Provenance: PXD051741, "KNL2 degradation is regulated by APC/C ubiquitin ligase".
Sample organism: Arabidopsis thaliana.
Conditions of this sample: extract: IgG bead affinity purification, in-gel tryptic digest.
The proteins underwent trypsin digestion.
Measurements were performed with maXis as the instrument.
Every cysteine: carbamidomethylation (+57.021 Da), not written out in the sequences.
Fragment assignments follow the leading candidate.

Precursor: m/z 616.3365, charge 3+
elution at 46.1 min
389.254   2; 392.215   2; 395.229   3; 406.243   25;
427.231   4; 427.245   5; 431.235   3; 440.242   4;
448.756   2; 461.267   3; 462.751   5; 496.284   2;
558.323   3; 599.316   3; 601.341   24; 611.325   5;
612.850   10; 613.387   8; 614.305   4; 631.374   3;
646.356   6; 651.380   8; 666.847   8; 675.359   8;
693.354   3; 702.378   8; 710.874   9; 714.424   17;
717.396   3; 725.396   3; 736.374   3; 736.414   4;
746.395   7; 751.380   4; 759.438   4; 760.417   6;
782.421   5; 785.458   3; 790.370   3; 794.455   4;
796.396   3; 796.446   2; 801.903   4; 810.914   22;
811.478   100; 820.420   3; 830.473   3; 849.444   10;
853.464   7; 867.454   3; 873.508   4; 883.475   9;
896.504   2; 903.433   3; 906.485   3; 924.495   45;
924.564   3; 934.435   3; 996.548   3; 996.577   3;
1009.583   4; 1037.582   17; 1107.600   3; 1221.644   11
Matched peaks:
389.25  y3
631.37  y5
760.42  y6
873.51  y7
1107.60  y9
1221.64  y11
611.33  y11^2
675.36  y12^2
710.87  y13^2
746.40  y14^2
810.91  y15^2
867.45  y16^2
666.85  y12-NH3^2
801.90  y15-H2O^2
Potential peptides:
- LIEAAQGGSFLEELNKK | 99%
Mods: none | Precursor error: +2.2 ppm | Intensity explained: 19% | Cleavages seen: 11 of 16 | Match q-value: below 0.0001 | Organism: Arabidopsis thaliana | Measured neutral mass: 1845.988 Da | Order taken from the database: S9-F10, E13-L14, N15-K17